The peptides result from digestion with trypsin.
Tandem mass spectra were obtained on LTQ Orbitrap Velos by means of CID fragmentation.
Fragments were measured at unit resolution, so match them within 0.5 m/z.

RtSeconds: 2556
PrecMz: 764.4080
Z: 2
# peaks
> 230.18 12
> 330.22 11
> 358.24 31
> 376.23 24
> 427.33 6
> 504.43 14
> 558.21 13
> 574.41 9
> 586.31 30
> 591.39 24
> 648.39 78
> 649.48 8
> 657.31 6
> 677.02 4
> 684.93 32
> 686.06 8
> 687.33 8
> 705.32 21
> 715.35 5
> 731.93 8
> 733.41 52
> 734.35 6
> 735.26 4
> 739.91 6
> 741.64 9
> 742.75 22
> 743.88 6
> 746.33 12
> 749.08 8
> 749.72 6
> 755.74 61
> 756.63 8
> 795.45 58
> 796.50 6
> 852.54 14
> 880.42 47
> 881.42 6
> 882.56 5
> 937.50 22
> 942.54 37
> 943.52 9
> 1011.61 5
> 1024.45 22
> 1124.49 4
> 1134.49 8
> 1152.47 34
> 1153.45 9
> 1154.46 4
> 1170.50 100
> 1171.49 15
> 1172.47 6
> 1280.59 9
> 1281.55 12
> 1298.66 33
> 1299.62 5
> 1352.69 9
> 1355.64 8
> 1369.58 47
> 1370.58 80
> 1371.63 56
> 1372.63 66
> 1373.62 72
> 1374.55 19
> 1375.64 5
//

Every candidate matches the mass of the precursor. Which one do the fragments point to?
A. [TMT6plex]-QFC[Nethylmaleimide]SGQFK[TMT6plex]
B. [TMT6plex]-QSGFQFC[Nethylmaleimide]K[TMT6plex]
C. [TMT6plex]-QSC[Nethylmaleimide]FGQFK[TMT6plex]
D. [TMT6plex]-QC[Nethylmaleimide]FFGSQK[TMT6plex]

D. Per candidate, the matched b and y ions number 6 for A, 5 for B, 4 for C and 14 for D.

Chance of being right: 0.99
Fragment matches: a1 (330.22), b1 (358.24), y1 (376.23), y2 (504.43), a2 (558.21), y3-NH3 (574.41), b2 (586.31), y3 (591.39), y4 (648.39), y4 iso1 (649.48), a3 (705.32), b3-H2O (715.35), b3 (733.41), b3 iso1 (734.35), parent-H2O(2+) (755.74), y5 (795.45), y5 iso1 (796.50), b4 (880.42), b4 iso1 (881.42), b5 (937.50), y6 (942.54), y6 iso1 (943.52), b6 (1024.45), a7 (1124.49), b7-H2O (1134.49), b7 (1152.47), b7 iso1 (1153.45), y7 (1170.50), y7 iso1 (1171.49)